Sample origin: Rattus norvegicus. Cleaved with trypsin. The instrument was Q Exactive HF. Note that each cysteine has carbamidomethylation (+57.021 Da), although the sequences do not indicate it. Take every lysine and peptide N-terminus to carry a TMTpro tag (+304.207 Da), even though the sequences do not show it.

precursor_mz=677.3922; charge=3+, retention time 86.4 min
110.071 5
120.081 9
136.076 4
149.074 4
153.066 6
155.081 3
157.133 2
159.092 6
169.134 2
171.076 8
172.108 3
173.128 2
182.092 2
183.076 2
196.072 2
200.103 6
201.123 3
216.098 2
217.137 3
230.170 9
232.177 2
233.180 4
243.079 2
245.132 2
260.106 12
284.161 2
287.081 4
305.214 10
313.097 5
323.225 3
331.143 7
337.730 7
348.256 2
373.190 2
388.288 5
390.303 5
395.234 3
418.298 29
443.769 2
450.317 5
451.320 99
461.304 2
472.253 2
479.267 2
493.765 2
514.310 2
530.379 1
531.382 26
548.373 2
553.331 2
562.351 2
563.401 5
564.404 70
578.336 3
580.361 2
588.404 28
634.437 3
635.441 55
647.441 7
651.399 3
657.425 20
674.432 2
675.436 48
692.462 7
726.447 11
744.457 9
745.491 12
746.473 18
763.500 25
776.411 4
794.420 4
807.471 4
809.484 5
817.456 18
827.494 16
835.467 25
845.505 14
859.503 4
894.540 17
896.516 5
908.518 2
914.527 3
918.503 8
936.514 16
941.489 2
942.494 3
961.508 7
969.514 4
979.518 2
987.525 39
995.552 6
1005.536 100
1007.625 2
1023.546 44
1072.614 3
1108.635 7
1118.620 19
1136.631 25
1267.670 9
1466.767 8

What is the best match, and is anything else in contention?
ILGSCTSLMQAIK 0.99

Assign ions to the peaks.
- int. QA-28, 172.108
- int. SL-28, 173.128
- int. QA, 200.103
- int. SL, 201.123
- int. LM-28, 217.137
- int. LM, 245.132
- int. MQ, 260.106
- whole tag, 305.214
- int. MQA, 331.143
- int. LMQ, 373.190
- a1, 390.303
- b1, 418.298
- y1, 451.320
- b2, 531.382
- y2, 564.404
- b3, 588.404
- y3, 635.441
- a4, 647.441
- b4-18, 657.425
- b4, 675.436
- y4-18, 745.491
- y4-17, 746.473
- y4, 763.500
- a5, 807.471
- b5-18, 817.456
- b5, 835.467
- y5, 894.540
- a6, 908.518
- b6-18, 918.503
- b6, 936.514
- a7, 995.552
- b7-18, 1005.536
- y6, 1007.625
- b7, 1023.546
- a8, 1108.635
- b8-18, 1118.620
- b8, 1136.631
- b9, 1267.670
- b11, 1466.767